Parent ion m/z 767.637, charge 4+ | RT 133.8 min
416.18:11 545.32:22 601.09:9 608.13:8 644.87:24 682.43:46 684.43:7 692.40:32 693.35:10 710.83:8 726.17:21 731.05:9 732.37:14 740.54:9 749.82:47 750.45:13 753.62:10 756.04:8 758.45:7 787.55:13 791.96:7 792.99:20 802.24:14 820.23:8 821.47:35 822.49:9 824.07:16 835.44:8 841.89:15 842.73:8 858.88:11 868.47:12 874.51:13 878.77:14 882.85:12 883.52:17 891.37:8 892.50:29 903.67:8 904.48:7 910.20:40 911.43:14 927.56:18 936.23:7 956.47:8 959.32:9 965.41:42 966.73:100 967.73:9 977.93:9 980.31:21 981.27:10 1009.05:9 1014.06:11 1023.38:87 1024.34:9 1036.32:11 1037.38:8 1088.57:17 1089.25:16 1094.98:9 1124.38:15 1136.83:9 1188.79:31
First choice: TYIFGHKNPDTDAISSAIIMAEFEQLR - 99%
Chemical formula: C137H211N35O43S | Backbone bonds with an ion: 11 of 26 | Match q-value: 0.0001 | Protein match: Probable manganese-dependent inorganic pyrophosphatase (ppaC, P65752) | Precursor neutral mass: 3066.519 Da
Assigned peaks: 416.18: y3 | 545.32: y4 | 692.40: y5 | 821.47: y6 | 892.50: y7 | 731.05: b13++ | 787.55: b14++ | 910.20: b17++ | 966.73: b18++ | 682.43: b19+++ | 1088.57: b20++ | 1124.38: b21++ | 749.82: b21+++ | 1188.79: b22++ | 965.41: b26+++ | 1014.06: b19-H2O++ | 874.51: b16++ or y7-H2O | 1023.38: y8 or b19++ | 693.35: y5 iso1 | 822.49: y6 iso1

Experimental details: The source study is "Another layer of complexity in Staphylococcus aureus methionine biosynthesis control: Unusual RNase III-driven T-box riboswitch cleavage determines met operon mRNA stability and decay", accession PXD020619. Organism(s): Staphylococcus aureus subsp. aureus str. Newman. For digestion, trypsin was used. Fragmentation | CID. Fragment masses are of low resolution, good to about 0.5 m/z.